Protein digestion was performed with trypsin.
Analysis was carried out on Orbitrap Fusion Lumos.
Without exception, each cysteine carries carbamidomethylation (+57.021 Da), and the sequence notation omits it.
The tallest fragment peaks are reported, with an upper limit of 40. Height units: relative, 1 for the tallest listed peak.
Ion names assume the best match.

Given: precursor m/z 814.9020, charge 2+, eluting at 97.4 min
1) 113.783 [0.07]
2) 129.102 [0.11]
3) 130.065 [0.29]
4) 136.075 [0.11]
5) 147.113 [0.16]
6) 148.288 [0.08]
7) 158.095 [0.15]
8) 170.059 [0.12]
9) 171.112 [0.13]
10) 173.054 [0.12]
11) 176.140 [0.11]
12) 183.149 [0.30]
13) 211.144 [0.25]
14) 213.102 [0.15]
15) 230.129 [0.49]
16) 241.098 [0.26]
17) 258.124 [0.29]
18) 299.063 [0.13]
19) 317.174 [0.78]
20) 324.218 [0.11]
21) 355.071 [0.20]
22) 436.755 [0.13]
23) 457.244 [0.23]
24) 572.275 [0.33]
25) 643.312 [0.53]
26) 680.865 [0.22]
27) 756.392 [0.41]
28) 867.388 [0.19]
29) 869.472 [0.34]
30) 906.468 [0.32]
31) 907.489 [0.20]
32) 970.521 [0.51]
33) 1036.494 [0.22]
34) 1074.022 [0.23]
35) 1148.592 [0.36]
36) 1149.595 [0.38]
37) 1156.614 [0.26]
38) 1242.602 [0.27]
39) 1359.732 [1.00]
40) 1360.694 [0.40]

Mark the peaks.
147.113 = y(1), 457.244 = y(3), 572.275 = y(4), 643.312 = y(5), 756.392 = y(6), 869.472 = y(7), 970.521 = y(8), 258.124 = b(2), 129.102 = y(1)-H2O, 230.129 = a(2), 136.075 = imm. Y

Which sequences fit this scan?
WAESNATIIADFYK [near certain]

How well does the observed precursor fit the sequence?
Calculated m/z 814.9014 implies an error of +0.8 ppm.

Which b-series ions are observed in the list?
b2.

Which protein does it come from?
Autolysin (gad, Q8GQH4), residues 248 to 261 (other genes whose proteins hold it: 3).

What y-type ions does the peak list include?
y1, y3, y4, y5, y6, y7 and y8.